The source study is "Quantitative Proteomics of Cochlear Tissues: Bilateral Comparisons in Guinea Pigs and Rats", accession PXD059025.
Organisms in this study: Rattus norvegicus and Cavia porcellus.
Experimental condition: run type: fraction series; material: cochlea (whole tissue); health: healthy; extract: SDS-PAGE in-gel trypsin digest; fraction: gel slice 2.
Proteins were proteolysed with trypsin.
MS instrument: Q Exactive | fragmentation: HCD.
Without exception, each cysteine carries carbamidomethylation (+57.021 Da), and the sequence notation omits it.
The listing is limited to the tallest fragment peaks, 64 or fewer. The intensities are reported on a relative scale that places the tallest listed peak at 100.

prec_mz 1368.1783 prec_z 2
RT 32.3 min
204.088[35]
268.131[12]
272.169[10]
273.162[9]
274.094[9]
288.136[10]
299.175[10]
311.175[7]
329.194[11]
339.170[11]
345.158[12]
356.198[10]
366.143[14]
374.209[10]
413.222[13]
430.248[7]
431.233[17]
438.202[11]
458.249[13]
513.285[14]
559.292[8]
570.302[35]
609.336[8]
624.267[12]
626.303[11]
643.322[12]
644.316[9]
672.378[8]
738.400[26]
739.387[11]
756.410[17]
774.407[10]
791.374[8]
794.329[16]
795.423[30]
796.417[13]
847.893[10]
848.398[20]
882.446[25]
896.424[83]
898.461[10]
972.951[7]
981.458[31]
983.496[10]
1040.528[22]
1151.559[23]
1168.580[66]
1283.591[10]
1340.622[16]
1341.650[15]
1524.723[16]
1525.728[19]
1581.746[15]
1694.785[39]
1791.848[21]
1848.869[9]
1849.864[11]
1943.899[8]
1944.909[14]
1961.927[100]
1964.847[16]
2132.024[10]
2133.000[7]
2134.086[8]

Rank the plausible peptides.
GFTGLQGLP[+15.9949]GPP[+15.9949]GPSGDQGTSGPAGPSGPR (prob. 90%)

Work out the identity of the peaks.
268.131  internal-P[+15.9949]GP
272.169  y2+
288.136  b3-H2O+
299.175  internal-GLQ
329.194  y3+
339.170  internal-PSGP
345.158  b4-H2O+
356.198  internal-GLQG
438.202  internal-P[+15.9949]GPP[+15.9949]G
458.249  b5-H2O+
513.285  y5+
570.302  y6+
643.322  b7-H2O+
644.316  b7-NH3+
738.400  y8+
756.410  b8-H2O+
774.407  b8+
791.374  y18++
795.423  y9+
847.893  y19++
848.398  y19++ iso1
882.446  y10+
896.424  y20++
972.951  y22-NH3++
981.458  y22++
983.496  y11+
1040.528  y12+
1151.559  y13-NH3+
1168.580  y13+
1283.591  y14+
1340.622  y15+
1524.723  y17+
1525.728  y17+ iso1
1581.746  y18+
1694.785  y19+
1791.848  y20+
1848.869  y21+
1849.864  y21+ iso1
1943.899  y22-H2O+
1944.909  y22-NH3+
1961.927  y22+
2132.024  y24+